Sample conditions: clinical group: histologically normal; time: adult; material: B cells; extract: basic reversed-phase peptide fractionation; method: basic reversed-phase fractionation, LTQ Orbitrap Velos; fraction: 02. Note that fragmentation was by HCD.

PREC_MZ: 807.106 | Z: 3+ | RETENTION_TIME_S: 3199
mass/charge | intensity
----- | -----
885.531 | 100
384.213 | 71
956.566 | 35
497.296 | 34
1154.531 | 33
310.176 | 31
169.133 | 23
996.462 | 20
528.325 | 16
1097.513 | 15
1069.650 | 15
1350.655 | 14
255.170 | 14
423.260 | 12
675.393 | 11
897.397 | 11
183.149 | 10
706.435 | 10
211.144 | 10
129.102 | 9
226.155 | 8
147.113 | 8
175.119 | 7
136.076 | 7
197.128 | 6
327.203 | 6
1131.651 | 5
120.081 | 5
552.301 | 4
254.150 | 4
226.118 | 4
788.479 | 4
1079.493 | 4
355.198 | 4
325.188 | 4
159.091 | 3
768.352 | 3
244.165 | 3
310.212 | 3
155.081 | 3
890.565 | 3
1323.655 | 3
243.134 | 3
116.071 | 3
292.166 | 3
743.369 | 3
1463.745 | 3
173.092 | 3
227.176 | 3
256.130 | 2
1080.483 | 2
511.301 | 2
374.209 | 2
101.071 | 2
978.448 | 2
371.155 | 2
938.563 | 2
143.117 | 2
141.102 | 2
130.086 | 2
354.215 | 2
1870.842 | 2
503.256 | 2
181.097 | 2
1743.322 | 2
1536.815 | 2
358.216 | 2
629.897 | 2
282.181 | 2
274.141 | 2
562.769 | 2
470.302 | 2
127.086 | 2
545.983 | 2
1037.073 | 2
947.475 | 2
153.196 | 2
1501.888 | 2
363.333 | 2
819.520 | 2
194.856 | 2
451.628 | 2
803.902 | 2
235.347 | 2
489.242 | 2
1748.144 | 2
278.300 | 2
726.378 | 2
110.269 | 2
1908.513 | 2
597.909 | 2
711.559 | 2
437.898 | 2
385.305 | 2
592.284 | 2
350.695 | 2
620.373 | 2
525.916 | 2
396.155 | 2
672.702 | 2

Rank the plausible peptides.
{"[Gln->pyro-Glu]-QLEREEEVTGPVIAPLFPQKR": "99%"}

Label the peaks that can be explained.
101.071 [imm Q] | 120.081 [imm F] | 127.086 [int(GP-CO)] | 155.081 [int(GP)] | 175.119 [y1+] | 183.149 [int(PL-CO)] | 197.128 [a2+] | 211.144 [int(PL)] | 226.118 [int(PQ)] | 243.134 [int(LE)] | 254.150 [int(GPV)] | 256.130 [int(TGP)] | 282.181 [int(IAP)] | 310.212 [int(PVI)] | 354.215 [int(PQK)] | 355.198 [int(VTGP)] | 511.301 [y4-NH3+] | 528.325 [y4+] | 675.393 [y5+] | 768.352 [b6+] | 788.479 [y6+] | 885.531 [y7+] | 897.397 [b7+] | 956.566 [y8+] | 978.448 [b8-H2O+] | 996.462 [b8+] | 1069.650 [y9+] | 1079.493 [b9-H2O+] | 1080.483 [b9-NH3+] | 1097.513 [b9+] | 1154.531 [b10+] | 1350.655 [b12+] | 1463.745 [b13+]